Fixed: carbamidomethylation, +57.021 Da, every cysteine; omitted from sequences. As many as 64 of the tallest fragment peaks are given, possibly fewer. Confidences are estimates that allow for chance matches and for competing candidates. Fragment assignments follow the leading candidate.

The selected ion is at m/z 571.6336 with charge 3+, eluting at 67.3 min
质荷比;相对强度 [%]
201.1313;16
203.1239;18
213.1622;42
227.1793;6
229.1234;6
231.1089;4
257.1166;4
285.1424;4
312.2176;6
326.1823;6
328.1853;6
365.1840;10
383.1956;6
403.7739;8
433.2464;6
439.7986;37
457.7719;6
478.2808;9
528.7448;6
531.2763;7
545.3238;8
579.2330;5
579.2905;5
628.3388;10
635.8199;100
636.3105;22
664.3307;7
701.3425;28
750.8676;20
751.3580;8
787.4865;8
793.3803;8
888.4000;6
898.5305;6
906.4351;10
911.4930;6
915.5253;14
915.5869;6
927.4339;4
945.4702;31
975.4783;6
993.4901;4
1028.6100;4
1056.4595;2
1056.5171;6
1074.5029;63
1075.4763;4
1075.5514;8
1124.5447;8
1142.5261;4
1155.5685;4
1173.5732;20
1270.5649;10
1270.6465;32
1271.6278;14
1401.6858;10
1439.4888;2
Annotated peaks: {"635.8199": "y(11) 2+", "1074.5029": "y(9)", "213.1622": "b(2)", "1270.6465": "y(11)", "945.4702": "y(8)", "701.3425": "y(12) 2+", "1173.5732": "y(10)", "750.8676": "y(13) 2+", "365.1840": "y(3)", "1401.6858": "y(12)", "478.2808": "y(4)", "528.7448": "y(9)-H2O 2+", "1056.5171": "y(9)-H2O", "383.1956": "int(PVEG)", "927.4339": "y(8)-H2O", "1155.5685": "y(10)-H2O"}
Best hit: VLVMPVEGSHWLSMK - firm
Modifications: none | Chemical formula: C78H125N19O20S2 | Calculated mass: 1711.8790 Da | Error: +0.0 ppm | Matched intensity: 54% | Cleavages seen: 8 of 14 | Residues the ladder does not order: V1-L2, G8-W11, S13-K15

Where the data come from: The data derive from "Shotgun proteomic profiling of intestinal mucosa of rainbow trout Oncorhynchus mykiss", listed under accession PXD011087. The sample is from Oncorhynchus mykiss. Sample details: material: posterior intestinal mucosa; treatment: Yersinia ruckeri biotype 1 (CSF007-82) bath exposure; time: 3 days post exposure; extract: FASP tryptic digest. The protein sample was treated with trypsin for digestion. Data acquired on TripleTOF 5600.